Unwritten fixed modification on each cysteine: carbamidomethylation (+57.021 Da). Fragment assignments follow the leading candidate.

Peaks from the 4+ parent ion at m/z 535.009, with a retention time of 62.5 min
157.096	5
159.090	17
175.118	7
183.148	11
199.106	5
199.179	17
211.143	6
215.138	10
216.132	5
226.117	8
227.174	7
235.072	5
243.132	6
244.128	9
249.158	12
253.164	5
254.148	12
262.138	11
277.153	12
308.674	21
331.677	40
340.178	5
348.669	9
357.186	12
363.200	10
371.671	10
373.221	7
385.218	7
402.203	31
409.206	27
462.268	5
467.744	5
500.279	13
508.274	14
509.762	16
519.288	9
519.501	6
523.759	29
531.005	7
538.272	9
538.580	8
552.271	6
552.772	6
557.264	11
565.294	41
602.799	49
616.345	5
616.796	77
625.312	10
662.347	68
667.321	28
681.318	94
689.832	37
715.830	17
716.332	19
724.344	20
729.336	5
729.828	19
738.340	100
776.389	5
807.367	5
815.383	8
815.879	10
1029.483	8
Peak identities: 262.138: y2, 409.206: y3, 508.274: y4, 565.294: y5, 662.347: y6, 331.677: y6^2, 776.389: y7, 385.218: b3, 557.264: b5, 357.186: b6^2, 523.759: b8^2, 616.796: b9^2, 681.318: b10^2, 738.340: b11^2, 815.383: b13^2, 244.128: y2-H2O, 253.164: b2-NH3, 348.669: b6-NH3^2, 1029.483: b8-NH3, 729.336: b11-H2O^2, 729.828: b11-NH3^2, 157.096: internal GV, 254.148: internal PGV, 159.090: imm. W, 815.879: b13^2+i
Suggested sequence: LRDGDRFWWENPGVFS[+27.9949]K (prob. 90%)
Modified residues: formylation on S16
Species: Mus musculus

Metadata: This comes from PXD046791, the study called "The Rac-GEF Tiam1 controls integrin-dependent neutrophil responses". Material from Mus musculus was analysed. Sample details: material: neutrophils; treatment: fMLP; bait GST-Rac1-G15A; extract: GST-Rac1-G15A pull-down, high-pH reversed-phase fractions. Digested with trypsin. The peptide ions were fragmented by HCD; the mass spectrometer was Orbitrap Fusion Lumos.